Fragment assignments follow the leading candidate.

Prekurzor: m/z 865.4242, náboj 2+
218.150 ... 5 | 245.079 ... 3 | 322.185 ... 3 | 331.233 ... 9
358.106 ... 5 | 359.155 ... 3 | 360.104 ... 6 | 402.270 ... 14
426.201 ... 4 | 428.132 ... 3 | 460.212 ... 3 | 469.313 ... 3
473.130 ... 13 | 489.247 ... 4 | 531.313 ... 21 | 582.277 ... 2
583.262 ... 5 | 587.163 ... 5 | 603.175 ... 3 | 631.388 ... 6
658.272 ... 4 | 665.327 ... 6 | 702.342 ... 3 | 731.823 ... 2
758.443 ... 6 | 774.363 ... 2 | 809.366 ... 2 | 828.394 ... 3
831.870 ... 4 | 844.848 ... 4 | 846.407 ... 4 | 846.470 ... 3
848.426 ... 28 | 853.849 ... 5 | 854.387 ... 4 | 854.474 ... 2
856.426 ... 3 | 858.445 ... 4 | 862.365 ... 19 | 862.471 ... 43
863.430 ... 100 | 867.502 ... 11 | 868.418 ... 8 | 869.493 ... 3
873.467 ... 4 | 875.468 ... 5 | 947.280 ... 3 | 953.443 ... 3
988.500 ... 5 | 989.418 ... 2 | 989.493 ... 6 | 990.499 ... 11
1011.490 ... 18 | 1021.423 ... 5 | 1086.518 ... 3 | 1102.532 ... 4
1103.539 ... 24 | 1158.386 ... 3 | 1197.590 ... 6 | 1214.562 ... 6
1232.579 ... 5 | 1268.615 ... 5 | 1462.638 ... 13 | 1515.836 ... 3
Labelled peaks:
m/z 848.426: y(8)+
m/z 1011.490: y(9)+ +Y
m/z 1197.590: y(11)+ +SV
m/z 1268.615: y(12)+ +A
m/z 856.426: parent-H2O++
Peptide call: SVSSTASVYPYVAN(deam)GAR - 55% or something else - 45%
Precursor neutral mass: 1728.834 Da

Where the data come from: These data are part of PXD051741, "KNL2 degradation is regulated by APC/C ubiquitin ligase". Material from Arabidopsis thaliana was analysed. Proteins were proteolysed with trypsin. Acquisition was done on maXis.